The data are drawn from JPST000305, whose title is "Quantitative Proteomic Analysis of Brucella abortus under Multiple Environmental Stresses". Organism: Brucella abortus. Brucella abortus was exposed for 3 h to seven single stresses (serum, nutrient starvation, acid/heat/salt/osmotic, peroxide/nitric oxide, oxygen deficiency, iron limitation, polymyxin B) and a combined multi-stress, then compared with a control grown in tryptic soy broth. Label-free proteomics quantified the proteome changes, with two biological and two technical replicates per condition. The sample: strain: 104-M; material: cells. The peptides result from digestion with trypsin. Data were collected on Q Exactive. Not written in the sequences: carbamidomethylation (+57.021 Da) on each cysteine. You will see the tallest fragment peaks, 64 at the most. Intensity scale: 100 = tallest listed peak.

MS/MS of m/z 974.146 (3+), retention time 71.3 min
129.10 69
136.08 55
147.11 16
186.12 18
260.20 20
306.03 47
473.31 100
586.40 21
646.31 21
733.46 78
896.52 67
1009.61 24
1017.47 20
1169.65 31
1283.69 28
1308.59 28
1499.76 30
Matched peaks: y1 +K 147.11, y2 +I 260.20, y5 +GGV 473.31, y6 +I 586.40, y7 +F 733.46, y8 +Y 896.52, y9 +L 1009.61, y10 +C 1169.65, y11 +N 1283.69, y13 +SE 1499.76, b10 1017.47, b13 +YAG 1308.59, y1-H2O 129.10, GK internal 186.12, imm. Y 136.08
Candidate: DGKPTFAGNEYAGLSENCLYFIGGVIK (prob. 99%)
Mods: only the fixed ones
Molecular formula: C132H198N32O41S
Explained intensity: 90%
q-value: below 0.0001
From protein: Glutamine synthetase (glnA, Q57DC5)
Location: 278-304
Taxon: Brucella abortus
Measured neutral mass: 2919.416 Da
Stretches of unproven order: D1-E10, Y11-G13, S15-E16, G23-V25